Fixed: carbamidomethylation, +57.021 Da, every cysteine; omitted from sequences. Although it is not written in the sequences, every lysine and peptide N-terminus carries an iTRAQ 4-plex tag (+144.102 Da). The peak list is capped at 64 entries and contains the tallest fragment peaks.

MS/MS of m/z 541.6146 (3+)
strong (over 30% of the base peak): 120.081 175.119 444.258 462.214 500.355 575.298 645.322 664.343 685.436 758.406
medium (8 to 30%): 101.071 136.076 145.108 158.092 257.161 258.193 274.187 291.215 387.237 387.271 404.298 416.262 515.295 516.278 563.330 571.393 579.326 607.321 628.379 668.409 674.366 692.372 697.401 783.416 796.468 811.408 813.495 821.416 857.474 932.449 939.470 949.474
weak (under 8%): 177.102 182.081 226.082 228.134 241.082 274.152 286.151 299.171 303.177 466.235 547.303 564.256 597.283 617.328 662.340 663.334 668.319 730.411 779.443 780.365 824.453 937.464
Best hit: AMDLVQEEFLQR (confident)
Molecular formula: C68[13C]3H115N18[15N]O22S; Precursor error: -2.2 ppm; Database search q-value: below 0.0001; Protein match: MYG1 exonuclease (Myg1, Q9JK81)
Fragment matches:
mz,ion
175.12,y(1)
303.18,y(2)
416.26,y(3)
563.33,y(4)
692.37,y(5)
821.42,y(6)
949.47,y(7)
462.21,b(3)
575.30,b(4)
674.37,b(5)
158.09,y(1)-NH3
286.15,y(2)-NH3
932.45,y(7)-NH3
466.24,y(7)-H2O^2
547.30,a(4)
101.07,imm. Q
120.08,imm. F
145.11,cleaved tag

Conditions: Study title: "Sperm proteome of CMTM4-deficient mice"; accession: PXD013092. The origin of the sample is Mus musculus. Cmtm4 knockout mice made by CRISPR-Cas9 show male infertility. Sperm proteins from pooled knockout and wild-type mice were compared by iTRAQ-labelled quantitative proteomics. Recorded for this sample: material: sperm; itraq mix: Cmtm4 knockout and wild type. The proteins underwent trypsin digestion. Instrument for these spectra: Q Exactive.